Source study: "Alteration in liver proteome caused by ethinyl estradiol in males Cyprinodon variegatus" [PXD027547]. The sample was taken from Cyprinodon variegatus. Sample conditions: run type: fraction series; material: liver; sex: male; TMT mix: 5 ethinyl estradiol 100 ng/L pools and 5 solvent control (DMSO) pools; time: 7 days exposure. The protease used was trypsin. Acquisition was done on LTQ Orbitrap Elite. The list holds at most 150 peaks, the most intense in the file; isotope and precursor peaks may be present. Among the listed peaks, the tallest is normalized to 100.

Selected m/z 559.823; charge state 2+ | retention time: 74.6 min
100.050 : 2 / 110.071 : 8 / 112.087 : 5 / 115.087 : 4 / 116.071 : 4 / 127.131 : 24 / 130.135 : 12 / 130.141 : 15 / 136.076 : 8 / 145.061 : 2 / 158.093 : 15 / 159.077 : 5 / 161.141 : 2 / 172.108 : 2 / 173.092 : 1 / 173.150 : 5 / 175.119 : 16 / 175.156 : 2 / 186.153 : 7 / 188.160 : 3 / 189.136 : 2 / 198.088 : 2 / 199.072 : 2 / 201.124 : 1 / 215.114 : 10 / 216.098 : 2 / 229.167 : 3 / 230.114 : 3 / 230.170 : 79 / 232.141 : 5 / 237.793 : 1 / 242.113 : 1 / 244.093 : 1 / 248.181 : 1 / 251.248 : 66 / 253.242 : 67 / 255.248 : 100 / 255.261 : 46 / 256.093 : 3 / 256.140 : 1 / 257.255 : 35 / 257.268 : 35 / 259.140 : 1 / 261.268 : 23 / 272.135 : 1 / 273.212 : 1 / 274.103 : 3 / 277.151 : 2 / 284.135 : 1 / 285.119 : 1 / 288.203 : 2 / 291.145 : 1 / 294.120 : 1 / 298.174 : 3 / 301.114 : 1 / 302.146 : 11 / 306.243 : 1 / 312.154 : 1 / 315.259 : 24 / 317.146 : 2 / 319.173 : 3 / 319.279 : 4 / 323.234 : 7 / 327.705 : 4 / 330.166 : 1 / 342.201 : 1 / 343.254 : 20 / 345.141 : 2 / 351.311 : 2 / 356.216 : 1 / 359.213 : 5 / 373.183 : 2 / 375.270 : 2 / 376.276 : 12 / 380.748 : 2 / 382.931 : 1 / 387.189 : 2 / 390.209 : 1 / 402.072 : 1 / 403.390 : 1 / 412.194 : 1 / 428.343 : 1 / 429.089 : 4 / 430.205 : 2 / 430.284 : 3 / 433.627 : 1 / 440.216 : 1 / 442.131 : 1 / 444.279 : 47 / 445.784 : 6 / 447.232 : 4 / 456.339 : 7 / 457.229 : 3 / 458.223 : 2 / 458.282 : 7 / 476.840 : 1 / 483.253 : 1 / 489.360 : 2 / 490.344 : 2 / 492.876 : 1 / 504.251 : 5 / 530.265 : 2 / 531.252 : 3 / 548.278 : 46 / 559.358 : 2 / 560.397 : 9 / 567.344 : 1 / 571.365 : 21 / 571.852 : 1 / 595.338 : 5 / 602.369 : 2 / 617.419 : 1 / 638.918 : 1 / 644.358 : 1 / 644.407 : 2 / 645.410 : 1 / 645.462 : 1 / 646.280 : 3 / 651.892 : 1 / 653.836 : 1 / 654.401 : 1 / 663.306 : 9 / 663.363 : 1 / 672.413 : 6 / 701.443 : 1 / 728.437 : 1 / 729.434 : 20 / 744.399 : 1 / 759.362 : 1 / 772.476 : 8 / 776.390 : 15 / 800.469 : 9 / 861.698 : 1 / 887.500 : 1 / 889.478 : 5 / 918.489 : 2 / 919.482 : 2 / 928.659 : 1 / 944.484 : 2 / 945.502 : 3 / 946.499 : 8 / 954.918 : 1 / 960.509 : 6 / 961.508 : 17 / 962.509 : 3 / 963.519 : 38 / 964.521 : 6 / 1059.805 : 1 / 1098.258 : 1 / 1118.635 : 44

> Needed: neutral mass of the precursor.
1117.631 Da = 2 × (m/z − 1.00728).

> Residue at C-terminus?
R, that is, arginine.

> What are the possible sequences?
[+229.1629]-ILDTGASGR
Confidence: 99%

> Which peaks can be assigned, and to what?
intact tag (230.170) | y6 (548.278) | parent (1118.635) | reporter (127.131) | a1 (315.259) | b3 (571.365) | b5 (729.434) | b1 (343.254) | y1 (175.119) | reporter (130.141) | y8 (776.390) | y1-NH3 (158.093) | reporter (130.135) | y3-NH3 (302.146) | y2-NH3 (215.114) | b6 (800.469) | y7 (663.306) | a6 (772.476) | b2 (456.339) | b4 (672.413) | immonium R-NH3 (112.087) | y2 (232.141) | y5 (447.232) | y3 (319.173) | y7-NH3 (646.280) | y6-NH3 (531.252) | internal-DTG (274.103) | internal-TGA (230.114) | internal-DTG-H2O (256.093) | internal-TGAS (317.146) | y4-NH3 (373.183) | internal-DTGA (345.141) | internal-GAS (216.098) | y5-NH3 (430.205) | internal-LDTG (387.189) | y6-H2O (530.265) | internal-GAS-H2O (198.088) | b7 (887.500) | y4 (390.209) | internal-LDT (330.166) | b4-H2O (654.401) | y8-NH3 (759.362) | a5 (701.443) | a2 (428.343) | internal-LDT-H2O (312.154)

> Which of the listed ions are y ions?
y1, y2, y3, y4, y5, y6, y7 and y8.

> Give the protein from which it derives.
Protein disulfide-isomerase A6 (A0A3Q2C8E9), residues 304 to 312.

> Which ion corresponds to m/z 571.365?
It is b3 at m/z 571.365: the first 3 residues (ILD), charge 1+.

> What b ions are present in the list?
b1, b2, b3, b4, b5, b6 and b7.